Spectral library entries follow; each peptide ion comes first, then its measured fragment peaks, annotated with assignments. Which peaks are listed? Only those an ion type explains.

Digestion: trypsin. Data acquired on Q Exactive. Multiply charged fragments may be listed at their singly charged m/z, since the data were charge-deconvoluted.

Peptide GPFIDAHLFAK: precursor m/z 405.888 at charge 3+
801.422=40 (y7)
686.394=5 (y6)
615.358=18 (y5)
478.301=16 (y4)
469.256=2 (internal AHLF)
457.757=7 (y8(2+))
437.213=23 (internal IDAH)
398.216=3 (internal HLF)
365.217=16 (y3)
343.701=12 (y6(2+))
324.129=30 (internal DAH)
322.186=4 (internal AHL)
302.150=3 (b3)
274.152=3 (a3)
261.159=9 (internal FI)
251.149=5 (internal HL)
245.127=5 (internal PF)
233.164=49 (internal FI-CO)
229.118=3 (internal ID)
223.156=2 (internal HL-CO)
218.149=8 (y2)
217.133=9 (internal PF-CO)
209.103=7 (internal AH)
201.122=5 (y2-NH3)
200.138=5 (y2-H2O)
155.081=39 (b2)
147.112=22 (y1)
130.086=18 (y1-NH3)
129.102=26 (y1-H2O)
127.086=89 (a2)
120.080=100 (imm. F)
110.071=30 (imm. H)
Match probability: 99%

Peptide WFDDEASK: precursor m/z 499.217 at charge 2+
811.342=34 (y7)
664.276=35 (y6)
646.258=4 (y6-H2O)
549.248=15 (y5)
434.222=14 (y4)
431.140=5 (internal DDEA)
416.213=7 (y4-H2O)
378.129=4 (internal FDD)
360.104=8 (internal DDE)
324.130=2 (y6-NH3(2+))
316.114=7 (internal DEA)
306.158=11 (a2)
305.182=22 (y3)
245.076=7 (internal DE)
234.146=24 (y2)
231.061=6 (internal DD)
216.135=9 (y2-H2O)
209.103=2 (y4-NH3(2+))
203.065=2 (internal DD-CO)
201.087=2 (internal EA)
159.091=100 (imm. W)
147.112=37 (y1)
130.086=27 (y1-NH3)
129.102=40 (y1-H2O)
120.081=35 (imm. F)
102.055=5 (imm. E)
Match probability: 99%

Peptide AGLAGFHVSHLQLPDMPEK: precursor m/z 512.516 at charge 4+
1090.569=37 (b11)
977.491=55 (b10)
829.406=15 (y7)
716.325=93 (y6)
504.246=68 (y4)
465.240=18 (y12(3+))
413.190=9 (internal AGFH)
373.208=100 (y3)
342.153=10 (internal GFH)
276.156=10 (y2)
242.149=60 (b3)
227.102=35 (internal PE)
225.098=9 (internal SH)
213.088=24 (internal PD)
199.107=10 (internal PE-CO)
185.129=10 (internal LA)
171.112=82 (internal GL)
157.133=25 (internal LA-CO)
147.113=50 (y1)
143.118=76 (internal GL-CO)
130.086=29 (y1-NH3)
129.102=41 (y1-H2O)
129.066=36 (b2)
120.081=73 (imm. F)
110.071=58 (imm. H)
104.053=12 (imm. M)
101.071=34 (a2)
Match probability: 99%

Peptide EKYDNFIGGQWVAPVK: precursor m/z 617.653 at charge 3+
941.516=55 (y9)
797.340=21 (b6)
780.323=13 (b6-NH3)
779.333=8 (b6-H2O)
699.414=31 (y6)
650.278=5 (b5)
518.221=7 (b4-H2O)
513.339=24 (y5)
414.270=65 (y4)
393.140=6 (internal YDN)
390.167=5 (b6-H2O(2+))
343.233=100 (y3)
341.699=4 (y6-NH3(2+))
286.153=4 (internal WV)
268.165=8 (internal VAP)
246.181=12 (y2)
243.109=17 (internal GGQ)
240.133=14 (b2-H2O)
230.078=5 (internal DN)
197.128=27 (internal PV)
186.087=10 (internal GQ)
171.113=4 (internal IG)
169.133=31 (internal PV-CO)
169.097=18 (internal AP)
159.091=41 (imm. W)
147.112=46 (y1)
141.102=15 (internal AP-CO)
136.075=32 (imm. Y)
130.086=27 (y1-NH3)
129.102=50 (y1-H2O)
120.081=62 (imm. F)
115.050=14 (internal GG)
101.071=18 (imm. Q)
Match probability: 99%

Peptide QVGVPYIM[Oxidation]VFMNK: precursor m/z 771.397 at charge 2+
1158.564=53 (y9)
1094.566=53 (y9-CH4SO)
898.440=12 (y7)
785.363=11 (y6)
767.381=9 (internal PYIM[Oxidation]VF)
721.370=11 (y6-CH4SO)
638.328=10 (y5)
620.309=19 (internal PYIM[Oxidation]V)
539.262=22 (y4)
521.240=30 (internal PYIM[Oxidation])
392.197=9 (y3)
384.224=13 (b4)
374.207=18 (internal PYI)
366.213=36 (b4-H2O)
360.194=5 (internal IM[Oxidation]V)
356.227=14 (a4)
285.155=67 (b3)
268.126=14 (b3-NH3)
267.145=47 (b3-H2O)
261.155=23 (y2)
261.123=37 (internal PY)
247.110=7 (internal M[Oxidation]V)
244.128=8 (y2-NH3)
233.127=26 (internal PY-CO)
228.134=56 (b2)
211.107=26 (b2-NH3)
210.123=21 (b2-H2O)
200.139=79 (a2)
197.128=10 (internal VP)
147.112=23 (y1)
136.075=45 (imm. Y)
130.086=14 (y1-NH3)
129.102=100 (y1-H2O)
120.081=45 (imm. F)
104.053=6 (imm. M)
101.071=20 (a1)
Match probability: 99%